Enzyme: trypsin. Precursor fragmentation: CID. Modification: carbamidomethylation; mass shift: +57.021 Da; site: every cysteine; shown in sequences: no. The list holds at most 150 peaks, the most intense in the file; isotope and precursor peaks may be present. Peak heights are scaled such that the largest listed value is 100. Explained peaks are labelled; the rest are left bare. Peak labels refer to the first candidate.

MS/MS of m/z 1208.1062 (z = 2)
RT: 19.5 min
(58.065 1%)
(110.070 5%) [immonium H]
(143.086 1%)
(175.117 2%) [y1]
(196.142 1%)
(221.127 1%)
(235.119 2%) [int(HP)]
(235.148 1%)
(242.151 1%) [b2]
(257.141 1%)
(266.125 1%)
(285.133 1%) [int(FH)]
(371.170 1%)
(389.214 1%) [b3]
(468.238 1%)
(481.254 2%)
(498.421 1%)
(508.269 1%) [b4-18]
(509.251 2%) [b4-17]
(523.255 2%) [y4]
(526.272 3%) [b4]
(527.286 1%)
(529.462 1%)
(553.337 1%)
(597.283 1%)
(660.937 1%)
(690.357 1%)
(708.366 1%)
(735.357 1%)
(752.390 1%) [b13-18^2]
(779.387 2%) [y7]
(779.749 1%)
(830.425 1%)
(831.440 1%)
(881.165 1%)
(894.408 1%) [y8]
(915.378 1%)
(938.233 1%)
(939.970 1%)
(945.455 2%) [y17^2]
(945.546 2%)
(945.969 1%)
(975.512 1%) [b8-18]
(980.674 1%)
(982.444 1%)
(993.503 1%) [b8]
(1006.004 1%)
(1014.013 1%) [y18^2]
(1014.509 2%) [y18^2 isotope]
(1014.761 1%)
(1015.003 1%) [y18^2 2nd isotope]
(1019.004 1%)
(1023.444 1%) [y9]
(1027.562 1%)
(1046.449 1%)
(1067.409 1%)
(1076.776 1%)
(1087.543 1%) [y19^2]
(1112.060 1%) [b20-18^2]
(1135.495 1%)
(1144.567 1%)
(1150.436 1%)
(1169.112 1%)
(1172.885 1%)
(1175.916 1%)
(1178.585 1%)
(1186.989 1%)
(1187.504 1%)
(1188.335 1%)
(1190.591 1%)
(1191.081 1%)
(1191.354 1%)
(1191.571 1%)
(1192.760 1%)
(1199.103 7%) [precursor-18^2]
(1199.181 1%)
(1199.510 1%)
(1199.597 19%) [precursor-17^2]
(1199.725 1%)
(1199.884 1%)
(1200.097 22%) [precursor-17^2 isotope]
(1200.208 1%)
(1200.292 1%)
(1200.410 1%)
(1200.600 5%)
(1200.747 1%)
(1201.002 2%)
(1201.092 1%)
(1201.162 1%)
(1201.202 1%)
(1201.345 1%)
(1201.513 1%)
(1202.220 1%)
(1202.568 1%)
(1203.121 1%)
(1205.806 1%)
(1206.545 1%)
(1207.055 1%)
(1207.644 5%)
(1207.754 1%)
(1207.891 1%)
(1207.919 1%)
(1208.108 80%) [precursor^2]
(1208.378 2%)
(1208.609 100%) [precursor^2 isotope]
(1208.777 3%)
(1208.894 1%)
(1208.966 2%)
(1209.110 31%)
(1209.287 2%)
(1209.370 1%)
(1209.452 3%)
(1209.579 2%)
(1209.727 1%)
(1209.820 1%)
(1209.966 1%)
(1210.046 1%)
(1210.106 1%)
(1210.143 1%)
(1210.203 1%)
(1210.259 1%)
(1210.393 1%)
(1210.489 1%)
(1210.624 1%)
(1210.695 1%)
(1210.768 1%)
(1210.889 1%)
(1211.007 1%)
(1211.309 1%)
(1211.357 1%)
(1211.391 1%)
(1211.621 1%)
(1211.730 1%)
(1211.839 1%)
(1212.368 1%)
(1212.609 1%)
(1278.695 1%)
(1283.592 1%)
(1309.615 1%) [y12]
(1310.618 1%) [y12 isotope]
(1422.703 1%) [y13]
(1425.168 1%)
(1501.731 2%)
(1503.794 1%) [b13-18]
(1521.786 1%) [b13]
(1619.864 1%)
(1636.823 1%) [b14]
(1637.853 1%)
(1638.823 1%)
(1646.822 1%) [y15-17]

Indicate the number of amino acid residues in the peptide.
Its length is 21 residues.

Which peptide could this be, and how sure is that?
QLFHPEQLITGKEDAANNYAR 0.99

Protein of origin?
Uncharacterized protein (A0A3Q2HRV1), residues 344 to 364; the same sequence is also encoded elsewhere (other genes: 9).

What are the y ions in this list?
y1, y4, y7, y8, y9, y12, y13, y17, y18 and y19.